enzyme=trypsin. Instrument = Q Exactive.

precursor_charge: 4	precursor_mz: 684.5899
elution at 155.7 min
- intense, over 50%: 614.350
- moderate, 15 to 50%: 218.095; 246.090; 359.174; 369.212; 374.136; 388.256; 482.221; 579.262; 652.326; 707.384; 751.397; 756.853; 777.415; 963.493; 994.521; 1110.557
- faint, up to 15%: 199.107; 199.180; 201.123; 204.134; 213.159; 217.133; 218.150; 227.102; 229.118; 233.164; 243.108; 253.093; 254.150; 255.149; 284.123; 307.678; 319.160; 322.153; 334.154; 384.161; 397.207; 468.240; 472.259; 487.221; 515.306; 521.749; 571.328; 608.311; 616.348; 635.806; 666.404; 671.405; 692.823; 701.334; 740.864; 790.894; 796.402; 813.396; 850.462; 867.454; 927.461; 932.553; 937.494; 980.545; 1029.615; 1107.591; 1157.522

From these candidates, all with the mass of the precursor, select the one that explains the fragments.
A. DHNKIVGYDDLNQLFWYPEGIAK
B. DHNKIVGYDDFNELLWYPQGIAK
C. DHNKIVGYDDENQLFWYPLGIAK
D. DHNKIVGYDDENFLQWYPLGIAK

The answer is A.

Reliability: firm, 99%
Assignments:
199.107	internal PE-CO
201.123	y2-NH3+
213.159	internal IV
218.150	y2+
227.102	internal PE
229.118	internal DL
243.108	internal NQ
253.093	b2+
284.123	internal PEG
307.678	y6++
334.154	internal FW
388.256	y4+
397.207	internal PEGI
468.240	internal PEGIA
521.749	b9++
579.262	b10++
608.311	b5+
614.350	y6+
635.806	b11++
692.823	b12++
707.384	b6+
756.853	b13++
777.415	y7+
813.396	b14++
927.461	b8+
963.493	y8+
1110.557	y9+
1157.522	b10+